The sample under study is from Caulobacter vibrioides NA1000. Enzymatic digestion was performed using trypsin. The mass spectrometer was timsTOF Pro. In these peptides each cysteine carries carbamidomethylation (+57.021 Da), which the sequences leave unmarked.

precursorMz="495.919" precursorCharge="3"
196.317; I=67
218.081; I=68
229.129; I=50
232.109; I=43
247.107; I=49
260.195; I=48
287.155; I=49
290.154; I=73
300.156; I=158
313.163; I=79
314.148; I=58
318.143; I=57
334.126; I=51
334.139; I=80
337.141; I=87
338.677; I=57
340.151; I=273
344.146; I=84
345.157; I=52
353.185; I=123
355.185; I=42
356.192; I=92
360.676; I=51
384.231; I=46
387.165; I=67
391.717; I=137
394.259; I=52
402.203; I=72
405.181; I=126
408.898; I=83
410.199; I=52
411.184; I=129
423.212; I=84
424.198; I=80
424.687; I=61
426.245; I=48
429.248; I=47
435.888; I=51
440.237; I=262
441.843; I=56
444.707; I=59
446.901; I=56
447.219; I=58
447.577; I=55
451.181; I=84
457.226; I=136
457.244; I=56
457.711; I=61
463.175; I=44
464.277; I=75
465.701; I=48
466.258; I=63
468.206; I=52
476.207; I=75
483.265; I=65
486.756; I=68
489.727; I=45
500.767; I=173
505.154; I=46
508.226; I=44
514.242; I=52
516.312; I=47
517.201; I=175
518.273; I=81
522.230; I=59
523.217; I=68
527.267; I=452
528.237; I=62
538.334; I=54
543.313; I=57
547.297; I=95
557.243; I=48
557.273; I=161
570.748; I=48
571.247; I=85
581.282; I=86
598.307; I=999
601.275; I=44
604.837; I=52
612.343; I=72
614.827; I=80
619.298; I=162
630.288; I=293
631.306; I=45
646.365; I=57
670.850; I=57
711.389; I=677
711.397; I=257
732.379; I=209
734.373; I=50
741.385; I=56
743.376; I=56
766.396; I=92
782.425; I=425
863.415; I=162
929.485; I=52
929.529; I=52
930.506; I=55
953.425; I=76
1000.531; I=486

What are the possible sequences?
- EQLDAFALASHQR (99%)

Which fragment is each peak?
598.307 y5, 711.389 y6, 1000.531 y9, 527.267 y4, 782.425 y7, 440.237 y3, 500.767 y9++, 300.156 internal LDA, 391.717 y7++, 353.185 b3-H2O, 356.192 y6++, 581.282 y5-NH3, 423.212 y3-NH3, 334.139 internal DAF, 614.827 y11++, 743.376 p++, 468.206 b4-H2O, 929.485 y8

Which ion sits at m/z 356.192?
For m/z 356.192, the assignment is y6++: the last 6 residues (LASHQR), charge 2+.